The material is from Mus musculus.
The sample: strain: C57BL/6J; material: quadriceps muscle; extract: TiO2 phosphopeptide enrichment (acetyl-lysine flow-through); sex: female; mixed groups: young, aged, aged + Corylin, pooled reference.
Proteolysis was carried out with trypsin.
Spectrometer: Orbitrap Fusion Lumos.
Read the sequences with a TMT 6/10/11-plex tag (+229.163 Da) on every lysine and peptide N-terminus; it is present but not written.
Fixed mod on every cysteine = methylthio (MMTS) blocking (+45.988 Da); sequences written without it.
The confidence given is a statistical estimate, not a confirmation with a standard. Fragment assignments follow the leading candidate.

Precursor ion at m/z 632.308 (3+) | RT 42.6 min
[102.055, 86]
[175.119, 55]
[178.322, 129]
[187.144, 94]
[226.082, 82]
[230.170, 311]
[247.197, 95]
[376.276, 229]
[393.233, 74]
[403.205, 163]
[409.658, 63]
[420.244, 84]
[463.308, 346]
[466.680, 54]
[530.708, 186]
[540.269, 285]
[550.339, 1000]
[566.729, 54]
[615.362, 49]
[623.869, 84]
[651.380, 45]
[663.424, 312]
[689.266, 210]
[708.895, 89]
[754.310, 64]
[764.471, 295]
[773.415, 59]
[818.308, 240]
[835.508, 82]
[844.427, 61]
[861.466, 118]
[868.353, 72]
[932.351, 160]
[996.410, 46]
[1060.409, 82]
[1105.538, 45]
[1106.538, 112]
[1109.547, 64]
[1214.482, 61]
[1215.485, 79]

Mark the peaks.
102.055 [imm(E)], 230.170 [intact tag], 376.276 [y1], 393.233 [b1], 463.308 [y2], 540.269 [b2], 550.339 [y3], 663.424 [y4], 689.266 [b3], 754.310 [b4-CH4SO], 764.471 [y5], 818.308 [b4], 835.508 [y6], 868.353 [b5-CH4SO], 932.351 [b5], 996.410 [b6-CH4SO], 1060.409 [b6], 1214.482 [b8-H2O], 1215.485 [b8-H2O isotope]

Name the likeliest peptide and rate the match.
YM[+15.9949]CENQATISSK
Match confidence: 99%

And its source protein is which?
Albumin (Alb, P07724), residues 287 to 298.